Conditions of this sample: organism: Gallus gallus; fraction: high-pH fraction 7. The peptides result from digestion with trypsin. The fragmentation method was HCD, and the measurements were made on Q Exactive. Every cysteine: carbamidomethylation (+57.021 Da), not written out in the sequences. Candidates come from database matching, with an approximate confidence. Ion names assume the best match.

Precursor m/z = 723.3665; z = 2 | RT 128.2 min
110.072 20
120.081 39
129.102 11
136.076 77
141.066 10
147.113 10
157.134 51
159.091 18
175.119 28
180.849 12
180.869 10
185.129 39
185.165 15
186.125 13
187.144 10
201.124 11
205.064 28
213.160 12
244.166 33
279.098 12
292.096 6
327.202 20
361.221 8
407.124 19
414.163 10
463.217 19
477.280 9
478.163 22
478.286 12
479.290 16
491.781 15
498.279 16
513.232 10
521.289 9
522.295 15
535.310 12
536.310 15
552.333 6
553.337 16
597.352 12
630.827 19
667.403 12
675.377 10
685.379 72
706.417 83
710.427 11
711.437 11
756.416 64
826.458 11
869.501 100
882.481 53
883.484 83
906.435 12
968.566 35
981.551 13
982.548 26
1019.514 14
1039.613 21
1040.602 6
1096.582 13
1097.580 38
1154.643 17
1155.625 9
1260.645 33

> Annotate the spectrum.
y1 +R (175.119); y6 (685.379); y7 +A (756.416); y8 +L (869.501); y9 +V (968.566); y10 +A (1039.613); y11 +D (1154.643); b2 +M(+15.99)G (205.064); b3 +S (292.096); b4 +D (407.124); b5 +A (478.163); b2-CH4SO (141.066); b5-CH4SO (414.163); b6-CH4SO (513.232); immonium W (159.091)

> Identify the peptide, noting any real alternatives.
M(+15.99)GSDAVLAPWAGVR
Estimated probability: 99%
Another precursor seems to contribute: ALYDVGDIVHSVR, charge 2, m/z 722.38; its peaks: b2 (185.129); y3 (361.221); b4 (463.217); y4 (498.279); y6 (710.427); y8 (882.481); y9 (981.551); y10 (1096.582)